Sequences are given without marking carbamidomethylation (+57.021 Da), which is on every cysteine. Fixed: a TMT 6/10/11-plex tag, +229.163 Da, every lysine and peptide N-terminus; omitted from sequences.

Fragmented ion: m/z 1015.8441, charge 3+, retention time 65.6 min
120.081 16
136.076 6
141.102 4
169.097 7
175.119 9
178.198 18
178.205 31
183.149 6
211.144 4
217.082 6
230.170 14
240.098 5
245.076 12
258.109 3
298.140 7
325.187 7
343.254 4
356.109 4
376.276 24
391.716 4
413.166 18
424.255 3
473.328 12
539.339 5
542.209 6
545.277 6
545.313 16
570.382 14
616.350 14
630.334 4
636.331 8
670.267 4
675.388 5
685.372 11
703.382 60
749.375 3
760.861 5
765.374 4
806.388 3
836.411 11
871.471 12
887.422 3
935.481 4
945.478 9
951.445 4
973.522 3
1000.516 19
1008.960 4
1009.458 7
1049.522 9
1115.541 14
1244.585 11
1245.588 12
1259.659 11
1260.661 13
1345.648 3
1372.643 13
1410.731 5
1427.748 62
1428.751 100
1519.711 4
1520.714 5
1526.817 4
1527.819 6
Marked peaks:
y1 175.12
y6 636.33
y7 765.37
y8 836.41
y9 935.48
y10 1049.52
y12 1259.66
y12^2 630.33
y14 1427.75
y15 1526.82
b1 343.25
b3 545.31
b4 616.35
b5 703.38
b7 871.47
b8 1000.52
b9 1115.54
b10 1244.59
b11 1372.64
b12 1519.71
y14-17 1410.73
b5-18 685.37
a5 675.39
int. PA-28 141.10
int. PA 169.10
int. PL-28 183.15
int. PL 211.14
int. ED-28 217.08
int. EQ-18 240.10
int. ED 245.08
int. EQ 258.11
int. PAE 298.14
int. PLN 325.19
int. PAED 413.17
int. PLNV 424.26
int. PAEDE 542.21
int. PAEDEQ 670.27
F immonium 120.08
tag ion 230.17
b10 M+1 1245.59
y12 M+1 1260.66
y14 M+1 1428.75
b12 M+1 1520.71
y15 M+1 1527.82
Interpretation: LSDASPAEDEQFVPAPLNVAETSSSVR, probability 99%
Elemental formula: C128[13C]4H210N33[15N]O48
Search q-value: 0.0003
Protein match: Kinectin (Ktn1, Q61595)
Protein's organism: Mus musculus
Neutral mass: 3044.510 Da
Order taken from the database: S2-D3, P6-A7, P14-A15, P16-L17, T22-V26

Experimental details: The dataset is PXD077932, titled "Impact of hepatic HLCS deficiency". The sample under study is from Mus musculus. Protease for the digest: trypsin. Which instrument and fragmentation? Orbitrap Fusion Lumos and HCD.